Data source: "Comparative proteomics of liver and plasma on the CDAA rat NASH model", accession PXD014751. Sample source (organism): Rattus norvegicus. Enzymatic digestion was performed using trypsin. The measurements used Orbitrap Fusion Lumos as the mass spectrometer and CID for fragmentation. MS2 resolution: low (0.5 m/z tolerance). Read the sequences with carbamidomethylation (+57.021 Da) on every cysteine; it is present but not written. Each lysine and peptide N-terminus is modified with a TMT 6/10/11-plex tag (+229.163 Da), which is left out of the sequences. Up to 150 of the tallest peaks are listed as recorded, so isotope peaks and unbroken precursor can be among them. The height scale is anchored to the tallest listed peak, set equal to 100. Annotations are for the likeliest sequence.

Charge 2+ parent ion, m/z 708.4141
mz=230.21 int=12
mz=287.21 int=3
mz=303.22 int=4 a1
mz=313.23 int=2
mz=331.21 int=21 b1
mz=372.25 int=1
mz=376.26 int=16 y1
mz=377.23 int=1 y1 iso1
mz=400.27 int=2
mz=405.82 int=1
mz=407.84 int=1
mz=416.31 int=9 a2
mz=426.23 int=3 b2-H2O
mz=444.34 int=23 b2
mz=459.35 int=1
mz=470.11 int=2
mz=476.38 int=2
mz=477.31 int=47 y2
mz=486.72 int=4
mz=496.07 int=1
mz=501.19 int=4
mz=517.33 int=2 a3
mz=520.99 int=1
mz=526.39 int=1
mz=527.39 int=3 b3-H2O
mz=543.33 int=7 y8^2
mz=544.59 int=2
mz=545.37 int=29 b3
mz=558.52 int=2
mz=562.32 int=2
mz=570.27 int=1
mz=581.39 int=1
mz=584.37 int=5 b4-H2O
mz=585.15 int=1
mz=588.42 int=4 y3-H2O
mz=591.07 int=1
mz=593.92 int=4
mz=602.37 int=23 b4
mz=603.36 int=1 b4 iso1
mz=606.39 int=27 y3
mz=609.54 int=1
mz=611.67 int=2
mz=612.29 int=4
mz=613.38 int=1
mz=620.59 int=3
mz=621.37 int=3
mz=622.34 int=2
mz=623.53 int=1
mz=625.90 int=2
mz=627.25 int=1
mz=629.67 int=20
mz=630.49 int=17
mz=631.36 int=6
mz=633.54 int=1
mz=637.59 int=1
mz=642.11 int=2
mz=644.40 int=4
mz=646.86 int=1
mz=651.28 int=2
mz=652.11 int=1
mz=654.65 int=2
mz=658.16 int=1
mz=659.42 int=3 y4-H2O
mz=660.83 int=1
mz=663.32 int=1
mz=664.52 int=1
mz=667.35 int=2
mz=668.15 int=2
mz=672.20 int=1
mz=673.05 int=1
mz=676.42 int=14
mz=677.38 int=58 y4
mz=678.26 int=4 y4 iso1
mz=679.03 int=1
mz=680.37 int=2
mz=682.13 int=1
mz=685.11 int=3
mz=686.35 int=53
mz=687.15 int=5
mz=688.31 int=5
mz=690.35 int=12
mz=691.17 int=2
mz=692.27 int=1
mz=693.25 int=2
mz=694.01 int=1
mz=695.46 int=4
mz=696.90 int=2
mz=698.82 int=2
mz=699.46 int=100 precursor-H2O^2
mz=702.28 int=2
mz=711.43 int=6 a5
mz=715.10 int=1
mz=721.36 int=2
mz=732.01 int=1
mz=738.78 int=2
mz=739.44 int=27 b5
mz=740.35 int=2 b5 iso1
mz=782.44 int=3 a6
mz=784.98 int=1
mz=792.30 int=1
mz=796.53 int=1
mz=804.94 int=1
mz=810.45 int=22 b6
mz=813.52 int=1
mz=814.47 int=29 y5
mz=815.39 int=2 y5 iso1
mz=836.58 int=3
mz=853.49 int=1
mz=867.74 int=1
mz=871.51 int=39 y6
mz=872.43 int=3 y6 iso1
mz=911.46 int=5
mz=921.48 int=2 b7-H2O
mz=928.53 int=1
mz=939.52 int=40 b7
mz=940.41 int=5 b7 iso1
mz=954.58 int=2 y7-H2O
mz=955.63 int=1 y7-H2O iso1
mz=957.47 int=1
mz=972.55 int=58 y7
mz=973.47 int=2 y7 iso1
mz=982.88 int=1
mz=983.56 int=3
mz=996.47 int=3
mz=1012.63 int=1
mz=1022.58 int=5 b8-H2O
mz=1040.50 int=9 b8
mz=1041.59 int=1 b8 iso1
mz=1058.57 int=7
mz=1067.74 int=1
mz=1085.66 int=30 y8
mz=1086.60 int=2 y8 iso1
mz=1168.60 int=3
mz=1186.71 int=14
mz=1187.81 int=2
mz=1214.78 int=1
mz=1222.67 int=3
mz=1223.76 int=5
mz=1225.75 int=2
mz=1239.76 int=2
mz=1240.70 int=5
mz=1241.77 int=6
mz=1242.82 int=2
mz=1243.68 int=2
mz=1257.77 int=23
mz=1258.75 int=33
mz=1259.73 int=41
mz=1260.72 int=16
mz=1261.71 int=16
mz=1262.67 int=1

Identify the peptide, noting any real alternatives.
TITGHAETK
Certainty: secure, 99%
Runners-up: none found

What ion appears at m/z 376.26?
The ion at m/z 376.26 is y1, corresponding to the last residue (K), charge 1+.

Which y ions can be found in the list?
y1, y2, y3, y4, y5, y6, y7 and y8.